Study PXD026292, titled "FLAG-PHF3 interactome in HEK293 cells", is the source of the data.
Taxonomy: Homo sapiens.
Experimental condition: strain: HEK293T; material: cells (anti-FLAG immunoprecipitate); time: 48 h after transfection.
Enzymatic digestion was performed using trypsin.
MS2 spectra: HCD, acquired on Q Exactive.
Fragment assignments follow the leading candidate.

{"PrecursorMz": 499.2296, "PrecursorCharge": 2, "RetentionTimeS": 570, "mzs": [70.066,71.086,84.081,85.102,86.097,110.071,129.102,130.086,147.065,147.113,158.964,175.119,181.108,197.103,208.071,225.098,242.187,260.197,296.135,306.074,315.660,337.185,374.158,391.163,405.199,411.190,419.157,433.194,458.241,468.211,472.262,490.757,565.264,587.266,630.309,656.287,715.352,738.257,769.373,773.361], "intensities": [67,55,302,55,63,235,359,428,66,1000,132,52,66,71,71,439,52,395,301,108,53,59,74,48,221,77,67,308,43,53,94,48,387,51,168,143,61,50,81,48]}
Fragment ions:
  147.113 y1
  260.197 y2
  411.190 y3
  468.211 y4
  565.264 y5
  773.361 y7
  225.098 b2
  296.135 b3
  433.194 b4
  587.266 b6
  738.257 b7
  129.102 y1-H2O
  130.086 y1-NH3
  242.187 y2-H2O
  197.103 a2
  405.199 a4
  306.074 int. PGC(triox)
  419.157 int. PGC(triox)L
  70.066 Imm-P
  84.081 Imm-K-NH3
  86.097 Imm-L/I
  110.071 Imm-H
Putative IDs: {"SHAHPGC(triox)LK": 0.90}
Formula: C40H64N14O14S
Share of listed intensity explained: 79%
Bonds covered: 7 of 8
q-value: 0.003
Source protein: PHD finger protein 3 (PHF3, Q92576)
Measured neutral mass: 996.445 Da
Stretches of unproven order: S1-H2